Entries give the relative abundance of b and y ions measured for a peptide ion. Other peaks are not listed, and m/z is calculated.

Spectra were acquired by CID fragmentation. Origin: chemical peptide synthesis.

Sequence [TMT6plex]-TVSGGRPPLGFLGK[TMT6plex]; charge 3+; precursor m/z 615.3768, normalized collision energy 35
188.64[0.020] y(1)++
331.22[0.240] b(1)
376.28[0.110] y(1)
394.23[0.750] b(6)++
430.29[0.190] b(2)
432.28[0.030] y(6)++
433.30[0.420] y(2)
442.76[0.040] b(7)++
480.81[0.060] y(7)++
491.29[0.030] b(8)++
517.32[0.110] b(3)
529.33[1.000] y(8)++
546.38[0.250] y(3)
547.83[0.130] b(9)++
574.34[0.100] b(4)
576.34[0.110] b(10)++
607.38[0.010] y(9)++
631.36[0.130] b(5)
635.90[0.110] y(10)++
649.87[0.110] b(11)++
664.41[0.320] y(11)++
693.45[0.180] y(4)
706.42[0.150] b(12)++
707.92[0.850] y(12)++
734.93[0.110] b(13)++
750.47[0.450] y(5)
757.46[0.510] y(13)++
787.46[0.170] b(6)
863.56[0.050] y(6)
960.61[0.090] y(7)
1057.66[0.440] y(8)
1411.83[0.020] b(12)

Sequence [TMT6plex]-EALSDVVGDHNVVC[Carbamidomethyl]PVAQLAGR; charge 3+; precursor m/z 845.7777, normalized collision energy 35
303.18[0.020] y(3)
359.21[0.040] b(1)
406.24[0.010] y(8)++
416.26[0.040] y(4)
430.25[0.030] b(2)
543.33[0.100] b(3)
544.32[0.040] y(5)
615.36[0.090] y(6)
626.82[0.280] b(10)++
630.37[0.030] b(4)
642.35[0.100] y(12)++
683.84[1.000] b(11)++
710.88[0.300] y(13)++
714.43[0.050] y(7)
733.38[0.790] b(12)++
745.39[0.530] b(5)
768.39[0.070] y(14)++
782.91[0.410] b(13)++
796.90[0.070] y(15)++
811.48[0.560] y(8)
862.93[0.170] b(14)++
895.97[0.170] y(17)++
911.45[0.030] b(15)++
943.53[0.190] b(7)
953.48[0.050] y(18)++
960.99[0.090] b(16)++
971.51[0.630] y(9)
997.00[0.050] y(19)++
1000.55[0.060] b(8)
1053.54[0.020] y(20)++
1060.54[0.080] b(18)++
1070.58[0.610] y(10)
1089.06[0.010] y(21)++
1115.58[0.440] b(9)
1117.08[0.150] b(19)++
1169.65[0.220] y(11)
1181.11[0.070] b(21)++
1283.69[0.130] y(12)
1535.77[0.110] y(14)
1564.82[0.010] b(13)

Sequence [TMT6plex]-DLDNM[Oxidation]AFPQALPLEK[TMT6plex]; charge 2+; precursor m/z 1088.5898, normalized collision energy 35
376.28[0.278] y(1)
458.28[0.111] b(2)
505.32[0.167] y(2)
573.31[0.556] b(3)
671.90[0.111] y(10)++
687.35[0.167] b(4)
715.46[1.000] y(4)
802.44[0.111] y(12)++
828.54[0.333] y(5)
834.39[0.111] b(5)
899.58[0.111] y(6)
905.42[0.222] b(6)
1052.49[0.556] b(7)
1124.69[0.667] y(8)
1271.76[0.111] y(9)
1277.60[0.056] b(9)
1342.79[0.111] y(10)
1348.64[0.056] b(10)
1461.72[0.222] b(11)
1558.78[0.111] b(12)
1603.87[0.111] y(12)

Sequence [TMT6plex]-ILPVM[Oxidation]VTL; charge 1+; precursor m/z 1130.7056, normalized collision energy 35
343.25[0.050] b(1)
456.34[0.360] b(2)
553.39[0.030] b(3)
652.46[0.200] b(4)
675.37[0.140] y(6)
788.46[0.190] y(7)
799.49[0.180] b(5)
898.56[0.300] b(6)
999.61[1.000] b(7)

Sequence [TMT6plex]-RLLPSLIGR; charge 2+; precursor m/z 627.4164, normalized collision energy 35
229.66[0.026] y(4)++
232.14[0.051] y(2)
321.70[0.038] y(6)++
345.22[0.103] y(3)
355.25[0.013] b(4)++
386.27[0.346] b(1)
398.77[0.077] b(5)++
434.78[0.038] y(8)++
455.31[0.372] b(6)++
458.31[0.051] y(4)
499.36[0.103] b(2)
511.85[0.333] b(7)++
540.36[0.372] b(8)++
545.34[0.038] y(5)
612.44[0.410] b(3)
642.39[0.308] y(6)
709.49[0.013] b(4)
755.48[0.269] y(7)
796.52[0.090] b(5)
868.56[1.000] y(8)
909.61[0.308] b(6)
1022.69[0.205] b(7)
1079.71[0.603] b(8)

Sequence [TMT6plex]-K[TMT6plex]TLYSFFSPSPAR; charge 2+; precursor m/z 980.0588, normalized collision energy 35
343.21[0.080] y(3)
430.24[0.030] y(4)
527.29[0.240] y(5)
579.78[0.030] y(10)++
587.43[0.610] b(1)
599.87[0.250] b(6)++
614.33[0.230] y(6)
673.40[0.290] b(7)++
686.85[0.030] y(12)++
688.48[0.270] b(2)
716.92[0.360] b(8)++
761.39[0.210] y(7)
765.44[0.050] b(9)++
801.56[0.360] b(3)
808.96[0.210] b(10)++
857.48[0.070] b(11)++
893.00[0.260] b(12)++
908.46[0.240] y(8)
964.62[0.580] b(4)
995.49[0.360] y(9)
1051.66[0.270] b(5)
1158.56[0.460] y(10)
1198.72[0.320] b(6)
1271.64[0.370] y(11)
1345.79[0.550] b(7)
1372.69[1.000] y(12)
1432.82[0.560] b(8)
1529.88[0.020] b(9)
1616.91[0.200] b(10)
1713.96[0.010] b(11)
1785.00[0.260] b(12)

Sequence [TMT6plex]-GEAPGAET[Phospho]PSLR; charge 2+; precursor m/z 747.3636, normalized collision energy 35
288.20[0.020] y(2)
416.23[0.090] b(2)
455.71[0.050] y(8)++
472.29[1.000] y(4)
487.27[0.120] b(3)
641.35[0.020] b(5)
653.30[0.030] y(5)
712.38[0.040] b(6)
841.43[0.100] b(7)
910.40[0.030] y(8)
1007.46[0.060] y(9)
1022.44[0.010] b(8)
1078.49[0.030] y(10)
1319.61[0.020] b(11)

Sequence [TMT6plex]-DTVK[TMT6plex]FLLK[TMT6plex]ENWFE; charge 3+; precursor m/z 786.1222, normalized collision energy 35
295.13[0.030] y(2)
345.20[0.194] b(1)
446.24[0.075] b(2)
451.79[0.209] b(4)++
481.21[0.030] y(3)
525.32[0.448] b(5)++
541.28[0.060] y(6)++
545.31[0.358] b(3)
581.87[0.463] b(6)++
595.25[0.060] y(4)
597.82[0.075] y(7)++
638.41[0.523] b(7)++
654.36[0.045] y(8)++
724.29[0.060] y(5)
727.90[1.000] y(9)++
817.04[0.179] b(8)++
881.56[0.209] b(9)++
902.57[0.119] b(4)
906.53[0.224] y(10)++
938.58[0.463] b(10)++
956.06[0.105] y(11)++
1006.58[0.657] y(12)++
1031.62[0.134] b(11)++
1049.64[0.045] b(5)
1081.55[0.254] y(6)
1105.15[0.015] b(12)++
1162.72[0.045] b(6)
1194.64[0.239] y(7)
1275.81[0.060] b(7)
1307.72[0.105] y(8)
1454.79[0.075] y(9)